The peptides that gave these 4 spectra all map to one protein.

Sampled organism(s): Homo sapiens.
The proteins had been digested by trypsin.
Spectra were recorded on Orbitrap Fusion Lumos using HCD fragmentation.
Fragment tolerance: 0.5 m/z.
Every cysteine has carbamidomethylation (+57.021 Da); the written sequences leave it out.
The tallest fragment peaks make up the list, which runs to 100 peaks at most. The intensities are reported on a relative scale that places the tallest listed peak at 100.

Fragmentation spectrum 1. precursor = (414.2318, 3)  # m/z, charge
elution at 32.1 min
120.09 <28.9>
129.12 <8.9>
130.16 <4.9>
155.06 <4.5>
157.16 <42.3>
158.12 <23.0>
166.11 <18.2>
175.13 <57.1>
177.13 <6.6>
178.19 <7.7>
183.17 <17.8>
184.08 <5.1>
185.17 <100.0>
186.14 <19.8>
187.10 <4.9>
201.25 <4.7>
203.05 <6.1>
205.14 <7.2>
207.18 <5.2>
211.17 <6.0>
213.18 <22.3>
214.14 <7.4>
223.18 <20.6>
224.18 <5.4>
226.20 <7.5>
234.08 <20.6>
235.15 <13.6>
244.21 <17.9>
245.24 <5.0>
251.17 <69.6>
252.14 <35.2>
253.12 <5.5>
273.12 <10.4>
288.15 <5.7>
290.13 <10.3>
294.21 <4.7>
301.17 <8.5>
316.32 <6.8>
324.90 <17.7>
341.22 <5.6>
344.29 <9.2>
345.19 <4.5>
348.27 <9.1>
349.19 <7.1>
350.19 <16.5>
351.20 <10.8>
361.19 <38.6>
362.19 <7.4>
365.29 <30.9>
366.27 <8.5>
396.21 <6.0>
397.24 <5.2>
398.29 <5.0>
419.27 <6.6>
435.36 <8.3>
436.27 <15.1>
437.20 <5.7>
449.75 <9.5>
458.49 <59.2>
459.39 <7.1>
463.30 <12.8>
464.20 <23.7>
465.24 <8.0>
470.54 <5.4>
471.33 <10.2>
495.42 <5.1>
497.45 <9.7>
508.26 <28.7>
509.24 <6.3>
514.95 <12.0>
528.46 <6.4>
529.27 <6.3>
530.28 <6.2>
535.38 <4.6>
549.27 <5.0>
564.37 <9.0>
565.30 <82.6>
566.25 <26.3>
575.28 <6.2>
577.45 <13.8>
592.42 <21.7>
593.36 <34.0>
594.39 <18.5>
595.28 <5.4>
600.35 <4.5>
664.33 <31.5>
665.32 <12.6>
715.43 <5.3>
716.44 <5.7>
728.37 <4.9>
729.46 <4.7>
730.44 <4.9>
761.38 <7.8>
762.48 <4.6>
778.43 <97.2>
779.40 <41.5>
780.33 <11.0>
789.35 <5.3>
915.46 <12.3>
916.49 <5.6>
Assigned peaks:
| m/z | ion |
|---|---|
| 175.13 | y1 +R |
| 290.13 | y2 +D |
| 361.19 | y3 +A |
| 508.26 | y4 +F |
| 565.30 | y5 +G |
| 664.33 | y6 +V |
| 778.43 | y7 +N |
| 915.46 | y8 +H |
| 458.49 | y8²⁺ |
| 514.95 | y9²⁺ +L |
| 564.37 | y10²⁺ +V |
| 213.18 | b2 +LV |
| 463.30 | b4 +LH |
| 577.45 | b5 +N |
| 157.16 | y1-H2O |
| 273.12 | y2-NH3 |
| 715.43 | b7-H2O |
| 185.17 | a2 |
| 435.36 | a4 |
| 120.09 | imm. F |
| 362.19 | y3 M+1 |
| 509.24 | y4 M+1 |
| 566.25 | y5 M+1 |
| 665.32 | y6 M+1 |
| 779.40 | y7 M+1 |
| 916.49 | y8 M+1 |
Call: LVLHNVGFADR
Certainty: confident
Alternatives: none

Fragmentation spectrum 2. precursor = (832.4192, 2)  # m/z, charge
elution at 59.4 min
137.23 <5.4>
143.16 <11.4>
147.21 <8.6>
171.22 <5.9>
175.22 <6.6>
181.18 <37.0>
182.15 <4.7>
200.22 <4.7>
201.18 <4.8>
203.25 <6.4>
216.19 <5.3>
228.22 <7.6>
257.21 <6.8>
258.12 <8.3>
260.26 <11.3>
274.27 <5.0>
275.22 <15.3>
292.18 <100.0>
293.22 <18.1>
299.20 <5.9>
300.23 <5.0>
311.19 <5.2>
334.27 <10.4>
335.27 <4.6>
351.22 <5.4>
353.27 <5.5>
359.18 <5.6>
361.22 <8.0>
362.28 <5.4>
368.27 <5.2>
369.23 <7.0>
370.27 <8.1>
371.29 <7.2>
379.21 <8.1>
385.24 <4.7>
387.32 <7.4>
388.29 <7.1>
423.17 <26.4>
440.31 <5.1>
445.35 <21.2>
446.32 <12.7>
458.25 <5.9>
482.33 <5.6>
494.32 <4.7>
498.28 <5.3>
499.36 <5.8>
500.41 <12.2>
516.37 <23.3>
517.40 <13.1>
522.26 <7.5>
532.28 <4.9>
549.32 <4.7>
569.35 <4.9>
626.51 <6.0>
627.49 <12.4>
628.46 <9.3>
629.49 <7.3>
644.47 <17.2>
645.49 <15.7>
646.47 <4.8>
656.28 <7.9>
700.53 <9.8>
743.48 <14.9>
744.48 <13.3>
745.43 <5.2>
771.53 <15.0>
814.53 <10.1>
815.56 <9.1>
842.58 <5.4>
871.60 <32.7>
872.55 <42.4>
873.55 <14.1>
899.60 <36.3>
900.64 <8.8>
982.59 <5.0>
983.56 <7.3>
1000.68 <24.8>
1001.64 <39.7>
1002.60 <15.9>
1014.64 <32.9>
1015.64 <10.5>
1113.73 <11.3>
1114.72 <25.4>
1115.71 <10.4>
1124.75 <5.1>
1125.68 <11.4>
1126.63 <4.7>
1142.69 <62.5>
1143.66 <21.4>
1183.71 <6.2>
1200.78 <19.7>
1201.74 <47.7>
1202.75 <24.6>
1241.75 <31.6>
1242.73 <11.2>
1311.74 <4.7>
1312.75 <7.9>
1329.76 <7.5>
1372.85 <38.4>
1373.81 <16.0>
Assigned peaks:
| m/z | ion |
|---|---|
| 175.22 | y1 +R |
| 387.32 | y3 +LV |
| 500.41 | y4 +L |
| 629.49 | y5 +E |
| 700.53 | y6 +A |
| 771.53 | y7 +A |
| 842.58 | y8 +A |
| 899.60 | y9 +G |
| 1014.64 | y10 +D |
| 1142.69 | y11 +Q |
| 1241.75 | y12 +V |
| 1372.85 | y13 +M |
| 292.18 | b2 +YQ |
| 423.17 | b3 +M |
| 522.26 | b4 +V |
| 257.21 | y2-NH3 |
| 369.23 | y3-H2O |
| 370.27 | y3-NH3 |
| 482.33 | y4-H2O |
| 1124.75 | y11-H2O |
| 1125.68 | y11-NH3 |
| 275.22 | b2-NH3 |
| 494.32 | a4 |
| 900.64 | y9 M+1 |
| 1015.64 | y10 M+1 |
| 1126.63 | y11-NH3 M+1 |
| 1143.66 | y11 M+1 |
| 1242.73 | y12 M+1 |
| 1373.81 | y13 M+1 |
Call: YQMVQDGAAAELLVR
Certainty: probable
Alternatives: none

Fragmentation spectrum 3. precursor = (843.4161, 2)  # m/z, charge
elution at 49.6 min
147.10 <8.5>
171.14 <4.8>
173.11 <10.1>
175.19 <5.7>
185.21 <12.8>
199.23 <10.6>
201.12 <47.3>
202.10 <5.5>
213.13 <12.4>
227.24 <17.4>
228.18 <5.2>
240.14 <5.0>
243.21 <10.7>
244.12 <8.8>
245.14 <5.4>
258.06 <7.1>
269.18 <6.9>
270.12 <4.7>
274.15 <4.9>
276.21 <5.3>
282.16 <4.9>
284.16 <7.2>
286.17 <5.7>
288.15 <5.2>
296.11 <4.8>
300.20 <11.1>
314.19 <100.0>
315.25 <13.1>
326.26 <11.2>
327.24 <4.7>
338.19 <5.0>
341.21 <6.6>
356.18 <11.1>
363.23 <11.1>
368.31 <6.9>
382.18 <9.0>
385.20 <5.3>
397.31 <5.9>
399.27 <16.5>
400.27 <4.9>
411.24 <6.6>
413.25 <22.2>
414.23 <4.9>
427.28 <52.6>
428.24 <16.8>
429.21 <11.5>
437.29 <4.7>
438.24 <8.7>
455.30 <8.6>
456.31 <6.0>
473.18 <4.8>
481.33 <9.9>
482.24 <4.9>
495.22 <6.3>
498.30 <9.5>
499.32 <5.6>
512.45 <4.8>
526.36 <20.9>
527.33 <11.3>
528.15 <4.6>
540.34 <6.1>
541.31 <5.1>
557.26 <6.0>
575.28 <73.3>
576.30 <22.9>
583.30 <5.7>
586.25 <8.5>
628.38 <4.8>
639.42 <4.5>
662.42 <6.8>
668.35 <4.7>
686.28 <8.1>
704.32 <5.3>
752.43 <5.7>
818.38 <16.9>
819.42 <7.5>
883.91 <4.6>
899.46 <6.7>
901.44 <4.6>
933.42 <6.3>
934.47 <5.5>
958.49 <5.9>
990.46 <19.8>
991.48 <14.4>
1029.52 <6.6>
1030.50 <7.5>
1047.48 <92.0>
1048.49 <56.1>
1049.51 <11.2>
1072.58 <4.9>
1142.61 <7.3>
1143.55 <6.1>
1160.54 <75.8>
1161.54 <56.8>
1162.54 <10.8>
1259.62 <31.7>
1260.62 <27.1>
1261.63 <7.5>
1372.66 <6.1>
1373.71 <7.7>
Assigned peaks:
| m/z | ion |
|---|---|
| 147.10 | y1 +K |
| 276.21 | y2 +E |
| 363.23 | y3 +S |
| 575.28 | y5 +PD |
| 704.32 | y6 +E |
| 818.38 | y7 +N |
| 933.42 | y8 +D |
| 990.46 | y9 +G |
| 1047.48 | y10 +G |
| 1160.54 | y11 +L |
| 1259.62 | y12 +V |
| 1372.66 | y13 +L |
| 201.12 | b2 +AE |
| 314.19 | b3 +L |
| 427.28 | b4 +L |
| 526.36 | b5 +V |
| 639.42 | b6 +L |
| 557.26 | y5-H2O |
| 686.28 | y6-H2O |
| 1029.52 | y10-H2O |
| 1030.50 | y10-NH3 |
| 1142.61 | y11-H2O |
| 296.11 | b3-H2O |
| 173.11 | a2 |
| 286.17 | a3 |
| 399.27 | a4 |
| 498.30 | a5 |
| 428.24 | b4 M+1 |
| 576.30 | y5 M+1 |
| 819.42 | y7 M+1 |
| 991.48 | y9 M+1 |
| 1048.49 | y10 M+1 |
| 1161.54 | y11 M+1 |
| 1260.62 | y12 M+1 |
Call: AELLVLGGDNEPDSEK
Certainty: confident
Alternatives: none

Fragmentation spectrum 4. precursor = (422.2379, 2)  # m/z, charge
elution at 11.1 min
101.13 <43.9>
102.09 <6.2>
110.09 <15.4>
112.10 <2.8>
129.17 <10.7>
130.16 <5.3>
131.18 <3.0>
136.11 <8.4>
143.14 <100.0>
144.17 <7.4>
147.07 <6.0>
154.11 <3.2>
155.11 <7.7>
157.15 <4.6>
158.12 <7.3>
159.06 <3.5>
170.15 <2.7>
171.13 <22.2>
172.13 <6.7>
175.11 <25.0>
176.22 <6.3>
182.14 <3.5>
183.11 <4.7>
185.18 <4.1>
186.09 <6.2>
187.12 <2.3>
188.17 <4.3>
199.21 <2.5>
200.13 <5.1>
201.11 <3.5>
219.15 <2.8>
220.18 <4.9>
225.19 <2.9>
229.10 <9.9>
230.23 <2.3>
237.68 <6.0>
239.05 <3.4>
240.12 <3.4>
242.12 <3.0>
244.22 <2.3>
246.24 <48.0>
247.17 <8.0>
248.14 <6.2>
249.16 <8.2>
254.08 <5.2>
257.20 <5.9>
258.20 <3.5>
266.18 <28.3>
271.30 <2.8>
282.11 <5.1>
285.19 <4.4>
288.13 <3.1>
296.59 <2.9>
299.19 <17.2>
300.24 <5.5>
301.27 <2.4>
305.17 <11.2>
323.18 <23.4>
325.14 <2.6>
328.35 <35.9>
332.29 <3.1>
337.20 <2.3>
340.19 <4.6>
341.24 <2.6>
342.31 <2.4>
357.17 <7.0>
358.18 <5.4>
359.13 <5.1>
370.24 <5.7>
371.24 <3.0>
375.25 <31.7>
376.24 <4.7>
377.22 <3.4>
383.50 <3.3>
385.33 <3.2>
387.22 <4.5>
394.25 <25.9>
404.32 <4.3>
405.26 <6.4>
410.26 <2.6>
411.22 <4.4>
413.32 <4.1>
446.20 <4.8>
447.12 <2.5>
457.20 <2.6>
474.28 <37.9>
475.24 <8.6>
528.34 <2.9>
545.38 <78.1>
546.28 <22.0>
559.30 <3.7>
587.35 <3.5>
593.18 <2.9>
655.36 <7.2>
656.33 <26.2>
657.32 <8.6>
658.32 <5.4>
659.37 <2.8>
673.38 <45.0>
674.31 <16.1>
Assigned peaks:
| m/z | ion |
|---|---|
| 175.11 | y1 +R |
| 246.24 | y2 +A |
| 375.25 | y3 +E |
| 474.28 | y4 +V |
| 545.38 | y5 +A |
| 673.38 | y6 +Q |
| 171.13 | b2 +GL |
| 299.19 | b3 +Q |
| 370.24 | b4 +A |
| 157.15 | y1-H2O |
| 158.12 | y1-NH3 |
| 229.10 | y2-NH3 |
| 357.17 | y3-H2O |
| 528.34 | y5-NH3 |
| 655.36 | y6-H2O |
| 656.33 | y6-NH3 |
| 143.14 | a2 |
| 376.24 | y3 M+1 |
| 475.24 | y4 M+1 |
| 546.28 | y5 M+1 |
| 657.32 | y6-NH3 M+1 |
| 674.31 | y6 M+1 |
Call: GLQAVEAR
Certainty: confident
Alternatives: none

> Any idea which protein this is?
Obscurin (OBSCN, Q5VST9).